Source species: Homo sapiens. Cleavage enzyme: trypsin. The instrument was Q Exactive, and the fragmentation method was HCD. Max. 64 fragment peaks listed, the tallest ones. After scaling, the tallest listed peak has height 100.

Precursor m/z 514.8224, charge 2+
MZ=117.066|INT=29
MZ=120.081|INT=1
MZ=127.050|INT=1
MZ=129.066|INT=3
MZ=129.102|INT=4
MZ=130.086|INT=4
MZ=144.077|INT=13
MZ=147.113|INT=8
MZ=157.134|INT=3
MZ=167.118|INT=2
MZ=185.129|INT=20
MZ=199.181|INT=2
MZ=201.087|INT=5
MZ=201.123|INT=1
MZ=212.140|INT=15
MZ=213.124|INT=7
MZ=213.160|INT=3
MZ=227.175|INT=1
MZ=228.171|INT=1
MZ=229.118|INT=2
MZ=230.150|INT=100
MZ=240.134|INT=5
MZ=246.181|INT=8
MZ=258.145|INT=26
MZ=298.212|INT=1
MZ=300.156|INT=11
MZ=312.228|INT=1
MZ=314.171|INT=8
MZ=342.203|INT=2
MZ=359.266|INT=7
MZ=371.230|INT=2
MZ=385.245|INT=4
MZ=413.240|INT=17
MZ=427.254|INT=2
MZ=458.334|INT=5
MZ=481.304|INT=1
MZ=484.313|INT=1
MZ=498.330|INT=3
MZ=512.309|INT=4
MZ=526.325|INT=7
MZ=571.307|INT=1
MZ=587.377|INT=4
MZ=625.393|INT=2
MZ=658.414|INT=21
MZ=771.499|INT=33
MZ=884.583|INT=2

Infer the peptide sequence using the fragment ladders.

The neutral mass calculated from the precursor m/z 514.8224 and charge 2+ is 1027.630 Da.

y ladder from the C-terminus, baseline water + proton = 19.018:
y1 147.113: +128.095 = K
y2 246.181: +99.068 = V
y3 359.266: +113.085 = L/I
y4 458.334: +99.068 = V
y5 587.377: +129.043 = E
y6 658.414: +71.037 = A
y7 771.499: +113.085 = L/I
y8 884.583: +113.084 = L/I
Interval from the last y ion to the full peptide (MH+): 144.05 = S with the terminal +57.02

b ladder, read from the N-terminal end, beginning with a proton (1.007):
b2 258.145: +257.138 = perhaps E + K, or R + T (order unknown)
b3 371.230: +113.085 = L/I
b5 571.307: +200.077 = perhaps A + E (order unknown)

The sequence assigned to this spectrum is [Carbamidomethyl]-SLIAEVLVK, and its computed mass is 1027.628 Da. These steps cannot tell L from I.

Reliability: 0.85
Annotation: 230.150 a2 | 771.499 y7 | 117.066 a1 | 258.145 b2 | 658.414 y6 | 185.129 internal-IA | 413.240 internal-IAEV | 300.156 internal-AEV | 147.113 y1 | 246.181 y2 | 314.171 internal-IAE | 359.266 y3 | 458.334 y4 | 240.134 b2-H2O | 201.087 internal-AE | 129.102 y1-H2O | 587.377 y5 | 130.086 y1-NH3 | 157.134 internal-IA-CO | 213.160 internal-VL | 371.230 b3 | 199.181 internal-LI-CO | 342.203 internal-EVL | 884.583 y8 | 229.118 internal-EV | 427.254 internal-LIAE | 571.307 b5 | 227.175 internal-LI | 201.123 internal-EV-CO | 228.171 y2-H2O | 298.212 internal-LIA | 312.228 internal-VLV